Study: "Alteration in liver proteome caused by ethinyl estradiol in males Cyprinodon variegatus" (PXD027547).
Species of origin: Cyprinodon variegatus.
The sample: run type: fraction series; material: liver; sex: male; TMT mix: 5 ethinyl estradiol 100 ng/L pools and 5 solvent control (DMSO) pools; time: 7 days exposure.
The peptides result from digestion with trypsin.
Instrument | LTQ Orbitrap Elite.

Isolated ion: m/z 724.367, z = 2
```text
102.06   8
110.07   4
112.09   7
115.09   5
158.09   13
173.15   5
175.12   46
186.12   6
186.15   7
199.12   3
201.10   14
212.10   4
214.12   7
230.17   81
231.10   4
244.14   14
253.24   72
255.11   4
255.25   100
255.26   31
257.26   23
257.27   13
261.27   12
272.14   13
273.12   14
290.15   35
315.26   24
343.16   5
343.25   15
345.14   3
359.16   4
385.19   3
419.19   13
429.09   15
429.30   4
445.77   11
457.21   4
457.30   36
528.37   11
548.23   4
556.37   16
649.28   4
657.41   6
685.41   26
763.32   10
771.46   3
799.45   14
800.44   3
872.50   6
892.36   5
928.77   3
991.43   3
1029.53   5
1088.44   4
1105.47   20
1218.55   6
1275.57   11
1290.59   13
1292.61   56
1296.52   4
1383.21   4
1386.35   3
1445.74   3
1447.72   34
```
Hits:
* [+229.1629]-INVENTEEN[+0.9840]R | high, 99%
Molecular formula: C56[13C]4H99N16[15N]O24
Intensity explained: 51%
Peak assignments:
175.12  y1
290.15  y2
419.19  y3
548.23  y4
649.28  y5
763.32  y6
892.36  y7
991.43  y8
1105.47  y9
343.25  b1
457.30  b2
556.37  b3
685.41  b4
799.45  b5
1029.53  b7
158.09  y1-NH3
272.14  y2-H2O
273.12  y2-NH3
1088.44  y9-NH3
315.26  a1
429.30  a2
528.37  a3
657.41  a4
771.46  a5
1447.72  parent
343.16  int. NVE
345.14  int. ENT
457.21  int. NVEN
102.06  imm. E
112.09  imm. R-NH3
230.17  cleaved tag